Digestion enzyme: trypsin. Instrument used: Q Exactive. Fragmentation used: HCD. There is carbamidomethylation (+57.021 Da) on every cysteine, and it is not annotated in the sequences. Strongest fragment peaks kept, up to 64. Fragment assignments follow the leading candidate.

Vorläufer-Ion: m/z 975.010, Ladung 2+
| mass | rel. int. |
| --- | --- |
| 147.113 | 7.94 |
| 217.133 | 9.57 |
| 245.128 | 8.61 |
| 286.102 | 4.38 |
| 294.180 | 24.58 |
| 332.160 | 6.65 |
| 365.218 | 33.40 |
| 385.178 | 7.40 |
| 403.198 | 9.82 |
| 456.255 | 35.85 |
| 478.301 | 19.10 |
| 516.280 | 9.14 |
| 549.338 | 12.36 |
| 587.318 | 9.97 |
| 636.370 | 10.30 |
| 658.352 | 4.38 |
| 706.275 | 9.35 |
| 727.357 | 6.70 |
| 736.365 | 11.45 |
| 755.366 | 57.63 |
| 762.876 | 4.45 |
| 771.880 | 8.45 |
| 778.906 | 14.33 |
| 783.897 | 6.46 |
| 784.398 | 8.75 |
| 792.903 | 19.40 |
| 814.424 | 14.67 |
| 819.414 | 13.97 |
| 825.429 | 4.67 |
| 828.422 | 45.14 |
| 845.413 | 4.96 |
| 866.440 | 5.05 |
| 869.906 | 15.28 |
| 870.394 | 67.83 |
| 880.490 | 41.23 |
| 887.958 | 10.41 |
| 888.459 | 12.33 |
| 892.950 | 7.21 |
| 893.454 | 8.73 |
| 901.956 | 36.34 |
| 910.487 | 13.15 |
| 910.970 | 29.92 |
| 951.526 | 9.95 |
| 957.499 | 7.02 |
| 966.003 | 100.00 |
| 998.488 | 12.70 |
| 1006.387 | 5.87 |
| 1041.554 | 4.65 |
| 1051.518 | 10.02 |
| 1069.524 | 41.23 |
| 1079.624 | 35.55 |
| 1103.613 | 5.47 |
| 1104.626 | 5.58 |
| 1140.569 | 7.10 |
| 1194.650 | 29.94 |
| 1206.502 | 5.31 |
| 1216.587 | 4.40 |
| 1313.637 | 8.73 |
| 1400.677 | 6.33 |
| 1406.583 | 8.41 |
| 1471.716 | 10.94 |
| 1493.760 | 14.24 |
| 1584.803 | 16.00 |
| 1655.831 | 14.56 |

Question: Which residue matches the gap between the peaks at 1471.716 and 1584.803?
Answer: The spacing comes out at 113.087. That corresponds to leucine or isoleucine (L/I), residue mass 113.084.

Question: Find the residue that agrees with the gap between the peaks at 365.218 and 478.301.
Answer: Gap of 113.083 observed, consistent with residue mass 113.084 for leucine or isoleucine (L/I).

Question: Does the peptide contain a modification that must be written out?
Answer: No, nothing to report.

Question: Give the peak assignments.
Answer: 147.113: y(1) | 294.180: y(2) | 365.218: y(3) | 478.301: y(4) | 549.338: y(5) | 636.370: y(6) | 880.490: y(8) | 951.526: y(9) | 1079.624: y(10) | 1194.650: y(11) | 1493.760: y(14) | 825.429: y(15)^2 | 910.487: y(17)^2 | 456.255: b(4) | 755.366: b(7) | 870.394: b(8) | 998.488: b(9) | 1069.524: b(10) | 1313.637: b(12) | 1400.677: b(13) | 1471.716: b(14) | 736.365: b(14)^2 | 1584.803: b(15) | 792.903: b(15)^2 | 1655.831: b(16) | 828.422: b(16)^2 | 901.956: b(17)^2 | 1051.518: b(10)-H2O | 727.357: b(14)-H2O^2 | 783.897: b(15)-H2O^2 | 819.414: b(16)-H2O^2 | 892.950: b(17)-H2O^2 | 966.003: precursor-H2O^2 | 217.133: PF-CO internal | 245.128: PF internal | 332.160: PFS internal | 403.198: APFS internal | 516.280: PFSAL internal | 587.318: PFSALA internal | 784.398: b(15)-H2O^2 iso1 | 893.454: b(17)-H2O^2 iso1

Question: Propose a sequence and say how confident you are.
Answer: EAVRPSDDKAPFSALAFK
Confidence: near certain, 99%

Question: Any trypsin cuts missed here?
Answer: The chain stayed uncut after K9, which makes 1.

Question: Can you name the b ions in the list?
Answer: b4, b7, b8, b9, b10, b12, b13, b14, b15, b16 and b17.

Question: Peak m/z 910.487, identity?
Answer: m/z 910.487 is y(17)^2: the last 17 residues (AVRPSDDKAPFSALAFK), charge 2+.

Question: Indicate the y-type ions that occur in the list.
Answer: y1, y2, y3, y4, y5, y6, y8, y9, y10, y11, y14, y15 and y17.